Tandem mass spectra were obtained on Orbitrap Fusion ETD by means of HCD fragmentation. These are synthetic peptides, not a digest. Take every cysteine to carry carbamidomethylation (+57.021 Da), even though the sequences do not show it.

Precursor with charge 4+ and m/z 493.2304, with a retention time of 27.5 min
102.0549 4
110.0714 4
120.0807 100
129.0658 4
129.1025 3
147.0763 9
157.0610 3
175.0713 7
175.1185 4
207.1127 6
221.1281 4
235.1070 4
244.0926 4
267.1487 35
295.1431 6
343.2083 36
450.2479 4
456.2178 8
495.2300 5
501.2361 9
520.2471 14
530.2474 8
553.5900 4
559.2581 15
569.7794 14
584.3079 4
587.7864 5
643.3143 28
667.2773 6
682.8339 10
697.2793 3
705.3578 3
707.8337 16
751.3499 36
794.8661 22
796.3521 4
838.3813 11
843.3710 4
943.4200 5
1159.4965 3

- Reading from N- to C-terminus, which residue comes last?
  Arginine, symbol R.

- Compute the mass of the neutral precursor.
  1968.892 Da, the result of (m/z minus 1.00728) times 4.

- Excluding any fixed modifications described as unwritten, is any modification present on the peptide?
  None.

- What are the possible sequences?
  FFSSSEFVQHRCDPAR (prob. 99%)

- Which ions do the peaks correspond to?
    120.08 imm. F
  343.21 y3
  751.35 y12++
  267.15 a2
  643.31 y10++
  794.87 y13++
  707.83 y11++
  559.26 y14+++
  569.78 y9++
  520.25 y8++
  838.38 y14++
  147.08 int(SS-CO)
  501.24 y12+++
  530.25 y13+++
  456.22 y7++
  175.07 int(SS)
  295.14 b2
  207.11 int(FS-CO)
  667.28 b6-H2O
  175.12 y1
  102.05 imm. E
  235.11 int(FS)
  110.07 imm. H
  157.06 int(SS-H2O)

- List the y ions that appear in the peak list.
  y1, y3, y7, y8, y9, y10, y11, y12, y13 and y14.

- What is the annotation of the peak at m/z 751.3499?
  m/z 751.3499: y12++, the last 12 residues (SEFVQHRCDPAR), charge 2+.